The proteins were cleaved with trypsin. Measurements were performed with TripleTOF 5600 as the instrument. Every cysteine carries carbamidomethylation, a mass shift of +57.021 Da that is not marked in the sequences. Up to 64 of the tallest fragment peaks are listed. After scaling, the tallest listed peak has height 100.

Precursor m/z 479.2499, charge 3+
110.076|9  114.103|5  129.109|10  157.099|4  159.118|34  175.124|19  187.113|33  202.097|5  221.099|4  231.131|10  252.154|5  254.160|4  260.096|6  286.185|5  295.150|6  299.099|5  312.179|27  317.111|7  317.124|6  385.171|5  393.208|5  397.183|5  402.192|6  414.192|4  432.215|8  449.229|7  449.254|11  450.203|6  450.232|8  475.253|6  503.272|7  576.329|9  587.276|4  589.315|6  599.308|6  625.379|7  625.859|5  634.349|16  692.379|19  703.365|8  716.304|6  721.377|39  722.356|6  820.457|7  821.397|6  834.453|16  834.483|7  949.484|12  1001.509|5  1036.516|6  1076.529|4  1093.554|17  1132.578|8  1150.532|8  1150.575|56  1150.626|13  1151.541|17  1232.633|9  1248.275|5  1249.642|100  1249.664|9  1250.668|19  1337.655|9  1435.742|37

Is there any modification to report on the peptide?
Negative.

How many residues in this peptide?
14 amino acid residues.

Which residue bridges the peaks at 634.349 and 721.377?
The interval measures 87.028 and matches serine (S), residue mass 87.032.

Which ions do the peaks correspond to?
mz,ion
157.099,internal-VG
295.150,y2-NH3+
312.179,y2+
317.111,internal-GGSD
432.215,y3-NH3+
449.229,y3+
475.253,y8++
634.349,y5+
703.365,y6-H2O+
721.377,y6+
834.483,y7+
949.484,y8+
1036.516,y9+
1076.529,y10-NH3+
1093.554,y10+
1132.578,y11-H2O+
1150.575,y11+
1232.633,y12-NH3+
1249.642,y12+
1435.742,prec+

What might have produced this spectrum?
SVVGGSDLSGKHHR
Confidence in the match: near certain, 99%

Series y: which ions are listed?
y2, y3, y5, y6, y7, y8, y9, y10, y11 and y12.

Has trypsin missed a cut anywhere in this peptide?
Yes: after K11 (1 in all).